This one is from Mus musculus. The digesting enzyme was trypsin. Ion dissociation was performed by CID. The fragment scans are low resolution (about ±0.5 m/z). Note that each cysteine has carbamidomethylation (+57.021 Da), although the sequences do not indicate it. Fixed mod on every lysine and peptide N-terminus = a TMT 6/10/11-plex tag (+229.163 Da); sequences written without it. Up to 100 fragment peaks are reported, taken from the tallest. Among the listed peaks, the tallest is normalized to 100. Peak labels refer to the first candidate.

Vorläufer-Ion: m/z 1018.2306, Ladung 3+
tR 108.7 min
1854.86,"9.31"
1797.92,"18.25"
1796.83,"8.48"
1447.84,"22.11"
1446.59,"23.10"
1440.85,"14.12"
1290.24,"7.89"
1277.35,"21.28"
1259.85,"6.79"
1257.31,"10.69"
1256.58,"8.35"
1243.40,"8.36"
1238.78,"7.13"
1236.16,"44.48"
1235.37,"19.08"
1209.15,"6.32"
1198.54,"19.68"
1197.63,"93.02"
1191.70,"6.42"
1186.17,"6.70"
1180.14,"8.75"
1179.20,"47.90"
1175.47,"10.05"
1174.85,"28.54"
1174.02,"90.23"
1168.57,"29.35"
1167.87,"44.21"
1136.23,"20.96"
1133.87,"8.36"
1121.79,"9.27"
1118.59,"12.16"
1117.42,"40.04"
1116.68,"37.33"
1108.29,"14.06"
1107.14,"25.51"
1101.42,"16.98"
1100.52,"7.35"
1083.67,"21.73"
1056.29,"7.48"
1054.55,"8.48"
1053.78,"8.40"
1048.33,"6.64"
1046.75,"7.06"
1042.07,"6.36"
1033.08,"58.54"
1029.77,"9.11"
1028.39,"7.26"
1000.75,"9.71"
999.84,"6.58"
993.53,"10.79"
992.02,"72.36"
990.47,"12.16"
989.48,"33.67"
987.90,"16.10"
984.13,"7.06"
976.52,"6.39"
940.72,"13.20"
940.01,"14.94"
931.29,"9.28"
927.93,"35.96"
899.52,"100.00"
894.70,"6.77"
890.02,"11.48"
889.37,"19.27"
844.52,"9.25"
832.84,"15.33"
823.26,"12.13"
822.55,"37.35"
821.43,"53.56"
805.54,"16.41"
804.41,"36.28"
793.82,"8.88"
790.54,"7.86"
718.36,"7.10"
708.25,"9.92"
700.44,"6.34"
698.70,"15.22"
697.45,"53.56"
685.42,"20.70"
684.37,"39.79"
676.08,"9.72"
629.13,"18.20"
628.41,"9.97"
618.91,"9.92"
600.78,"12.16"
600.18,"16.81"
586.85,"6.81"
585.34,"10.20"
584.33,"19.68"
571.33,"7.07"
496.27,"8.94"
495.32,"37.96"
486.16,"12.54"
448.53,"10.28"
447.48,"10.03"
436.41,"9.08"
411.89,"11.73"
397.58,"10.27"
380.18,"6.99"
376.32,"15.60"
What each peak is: y5 (584.33), y6 (697.45), y9 (1028.39), y10 (1175.47), y13 (1446.59), y17 (1796.83), y18++ (927.93), y19++ (984.13), y22++ (1116.68), y23+++ (790.54), y25++ (1277.35), b4 (571.33), b5 (684.37), b6 (821.43), b8 (989.48), b8++ (495.32), b10++ (600.78), b11 (1256.58), b16++ (832.84), b18++ (940.01), b23++ (1235.37), y17-H2O++ (890.02), b11-H2O (1238.78), b15++ or b6-NH3 (804.41), b5 iso1 (685.42), b8 iso1 (990.47)
Potential peptides:
- AQAALHPAPLGPPGVGLTFSEDIPALQR | 99%
Mods: only the fixed ones
Theoretical neutral mass: 3051.6708 Da
Share of listed intensity explained: 29%
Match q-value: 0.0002
Observed mass: 3051.670 Da
Order not shown by the fragments: A1-A3, P7-A8, P12-V15, L17-T18, S20-D22, P24-R28